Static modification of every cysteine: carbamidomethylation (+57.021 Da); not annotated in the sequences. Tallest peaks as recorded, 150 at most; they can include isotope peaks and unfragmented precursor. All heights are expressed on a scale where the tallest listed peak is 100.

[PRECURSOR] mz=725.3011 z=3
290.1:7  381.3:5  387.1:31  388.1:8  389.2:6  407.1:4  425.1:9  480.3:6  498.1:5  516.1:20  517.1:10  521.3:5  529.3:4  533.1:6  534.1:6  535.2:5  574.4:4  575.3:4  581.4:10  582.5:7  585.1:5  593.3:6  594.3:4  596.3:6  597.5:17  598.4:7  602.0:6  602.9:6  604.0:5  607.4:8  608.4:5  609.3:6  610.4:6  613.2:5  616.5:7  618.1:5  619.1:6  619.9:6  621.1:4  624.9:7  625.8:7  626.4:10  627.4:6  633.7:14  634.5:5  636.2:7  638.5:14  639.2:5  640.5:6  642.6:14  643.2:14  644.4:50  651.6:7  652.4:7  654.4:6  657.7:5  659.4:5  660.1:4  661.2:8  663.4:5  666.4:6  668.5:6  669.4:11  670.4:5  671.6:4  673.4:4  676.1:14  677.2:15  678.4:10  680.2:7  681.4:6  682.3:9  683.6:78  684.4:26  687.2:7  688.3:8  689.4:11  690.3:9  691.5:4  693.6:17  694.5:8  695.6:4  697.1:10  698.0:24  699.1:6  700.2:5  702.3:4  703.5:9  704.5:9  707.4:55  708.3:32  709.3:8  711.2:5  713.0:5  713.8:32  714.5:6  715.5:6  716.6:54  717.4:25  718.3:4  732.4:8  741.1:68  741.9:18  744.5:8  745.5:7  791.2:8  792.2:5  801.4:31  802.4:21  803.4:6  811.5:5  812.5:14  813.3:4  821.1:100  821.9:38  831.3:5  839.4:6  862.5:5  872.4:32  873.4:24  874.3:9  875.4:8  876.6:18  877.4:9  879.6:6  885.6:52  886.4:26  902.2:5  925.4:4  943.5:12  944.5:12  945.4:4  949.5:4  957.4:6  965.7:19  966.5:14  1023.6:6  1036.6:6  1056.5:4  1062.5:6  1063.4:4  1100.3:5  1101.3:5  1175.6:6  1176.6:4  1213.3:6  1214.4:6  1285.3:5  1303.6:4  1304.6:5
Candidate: EDCECDN(deam)GHLAAGYTVFSK
Probability correct: 95%
Modified residues: deamidation on N7 | Molecular formula: C90H132N24O35S2 | Calculated monoisotopic mass: 2172.8728 Da | Matched intensity: 35% | Cleavages seen: 14 of 18 | Stretches of unproven order: E1-D2, N7-G8, F17-K19
Fragment matches:
- 381.3: y3
- 480.3: y4
- 581.4: y5
- 744.5: y6
- 801.4: y7
- 872.4: y8
- 943.5: y9
- 1056.5: y10
- 597.5: y11^2
- 683.6: y13^2
- 741.1: y14^2
- 821.1: y15^2
- 885.6: y16^2
- 965.7: y17^2
- 644.4: y17^3
- 876.6: y16-H2O^2
- 387.1: b3-H2O
- 516.1: b4-H2O
- 676.1: b5-H2O
- 607.4: b10-H2O^2
- 388.1: b3-H2O M+1
- 802.4: y7 M+1

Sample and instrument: Experimental condition: run type: standard; material: synthetic tryptic peptide pool. The peptide ions were fragmented by CID; the mass spectrometer was Orbitrap Fusion ETD. Fragment m/z values are accurate only to about 0.5. Material: synthetic peptides.